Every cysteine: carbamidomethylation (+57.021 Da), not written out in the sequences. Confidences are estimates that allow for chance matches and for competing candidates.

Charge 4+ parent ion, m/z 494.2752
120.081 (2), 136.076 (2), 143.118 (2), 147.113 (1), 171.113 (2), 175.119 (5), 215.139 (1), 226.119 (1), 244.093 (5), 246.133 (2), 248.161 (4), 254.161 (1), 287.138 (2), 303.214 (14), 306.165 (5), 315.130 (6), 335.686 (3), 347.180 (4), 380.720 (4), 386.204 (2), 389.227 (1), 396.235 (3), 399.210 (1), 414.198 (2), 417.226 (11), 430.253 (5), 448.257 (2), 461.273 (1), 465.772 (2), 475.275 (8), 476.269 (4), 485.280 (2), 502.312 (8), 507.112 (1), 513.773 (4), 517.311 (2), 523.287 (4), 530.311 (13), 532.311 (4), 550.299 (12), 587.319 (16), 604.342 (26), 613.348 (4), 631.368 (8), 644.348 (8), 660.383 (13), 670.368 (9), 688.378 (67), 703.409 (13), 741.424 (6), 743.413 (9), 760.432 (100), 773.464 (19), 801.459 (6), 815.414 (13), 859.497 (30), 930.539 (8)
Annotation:
mz,ion
136.076,Y immonium
143.118,GL-28 internal
171.113,GL internal
175.119,y1
215.139,LT internal
244.093,GAD internal
254.161,b2
303.214,y2
315.130,GADA internal
335.686,b6-18(2+)
380.720,y7(2+)
389.227,a3
399.210,b3-18
417.226,b3
430.253,y8(2+)
465.772,y9(2+)
502.312,a4
513.773,b10-18(2+)
517.311,y4
523.287,y10(2+)
530.311,b4
550.299,y11-17(2+)
587.319,y12(2+)
604.342,y5
613.348,b5-18
660.383,a6
670.368,b6-18
688.378,b6
703.409,y6
743.413,y7-17
760.432,y7
773.464,a7
801.459,b7
859.497,y8
930.539,y9
First choice: RPYLTGLGADAVGVSVDKR 0.99
Elemental formula: C86H144N26O27; Mass error: +1.1 ppm; Share of listed intensity explained: 84%; Bonds covered: 14 of 18; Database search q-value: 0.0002

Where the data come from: Organism(s): Polytomella sp. SAG 198.80. Experimental condition: strain: SAG 198.80; material: cells; medium: HAP medium with acetate (1 gC/L); time: exponential growth phase. The peptides result from digestion with trypsin. Run on Q Exactive HF.